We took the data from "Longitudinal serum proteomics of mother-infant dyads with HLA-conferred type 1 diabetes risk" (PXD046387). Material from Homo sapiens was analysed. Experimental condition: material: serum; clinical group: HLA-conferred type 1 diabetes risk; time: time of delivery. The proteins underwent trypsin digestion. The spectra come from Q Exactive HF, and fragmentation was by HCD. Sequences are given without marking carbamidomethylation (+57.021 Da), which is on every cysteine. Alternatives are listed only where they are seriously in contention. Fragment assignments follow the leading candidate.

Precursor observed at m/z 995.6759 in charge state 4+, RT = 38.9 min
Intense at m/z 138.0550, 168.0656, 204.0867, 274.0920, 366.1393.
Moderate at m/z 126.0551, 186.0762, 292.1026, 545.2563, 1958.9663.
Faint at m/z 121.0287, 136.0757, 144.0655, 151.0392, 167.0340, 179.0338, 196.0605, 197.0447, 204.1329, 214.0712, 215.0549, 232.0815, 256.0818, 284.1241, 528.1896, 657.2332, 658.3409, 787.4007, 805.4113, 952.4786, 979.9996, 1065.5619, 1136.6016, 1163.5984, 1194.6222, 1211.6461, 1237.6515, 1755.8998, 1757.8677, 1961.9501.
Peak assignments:
204.1329 → y2 +GK
545.2563 → y5 +PDE
658.3409 → y6 +L
805.4113 → y7 +F
952.4786 → y8 +F
1065.5619 → y9 +I
1136.6016 → y10 +A
1237.6515 → y11 +T
1211.6461 → b11
787.4007 → b8-NH3
1194.6222 → b11-NH3
138.0550 → HexNAc fragment oxonium
144.0655 → HexNAc fragment oxonium
168.0656 → HexNAc-2H2O oxonium
186.0762 → HexNAc-H2O oxonium
204.0867 → HexNAc oxonium
366.1393 → HexHexNAc oxonium
528.1896 → Hex2HexNAc oxonium
979.9996 → Y1++
1755.8998 → Y0
1958.9663 → Y1
136.0757 → imm. Y
Interpretation: YLGNATAIFFLPDEGK plus an N-glycan near 2223 Da; its composition is open, taking the precursor as the M+1 isotope peak [0.90]
Observed mass: 3978.674 Da